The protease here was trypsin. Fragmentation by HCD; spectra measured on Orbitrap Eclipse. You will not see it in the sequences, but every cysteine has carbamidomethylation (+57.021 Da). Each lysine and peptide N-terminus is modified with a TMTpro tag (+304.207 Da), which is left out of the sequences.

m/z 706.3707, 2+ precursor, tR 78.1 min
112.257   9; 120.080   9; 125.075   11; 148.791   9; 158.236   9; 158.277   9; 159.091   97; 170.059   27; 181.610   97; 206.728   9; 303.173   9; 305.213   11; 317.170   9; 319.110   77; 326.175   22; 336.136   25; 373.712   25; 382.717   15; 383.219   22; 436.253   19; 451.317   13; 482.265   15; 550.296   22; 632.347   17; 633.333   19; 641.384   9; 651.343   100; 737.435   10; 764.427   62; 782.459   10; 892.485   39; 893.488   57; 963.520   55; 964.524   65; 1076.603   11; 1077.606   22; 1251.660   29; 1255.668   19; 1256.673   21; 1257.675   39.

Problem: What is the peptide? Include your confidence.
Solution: MNTLQAIWM
Match confidence: high
Other contenders: nothing close

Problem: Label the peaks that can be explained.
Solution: 159.091: imm. W | 305.213: tag ion | 336.136: y(2) | 436.253: b(1) | 550.296: b(2) | 633.333: b(3)-18 | 651.343: b(3) | 764.427: b(4) | 892.485: b(5) | 963.520: b(6) | 964.524: b(6) M+1 | 1076.603: b(7)

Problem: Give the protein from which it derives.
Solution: Heat shock protein 75 kDa, mitochondrial (TRAP1, Q12931), residues 292 to 300.

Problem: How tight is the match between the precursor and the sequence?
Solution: Calc. m/z 706.3735, error -3.9 ppm.

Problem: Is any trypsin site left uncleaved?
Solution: No.

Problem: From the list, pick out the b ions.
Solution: b1, b2, b3, b4, b5, b6 and b7.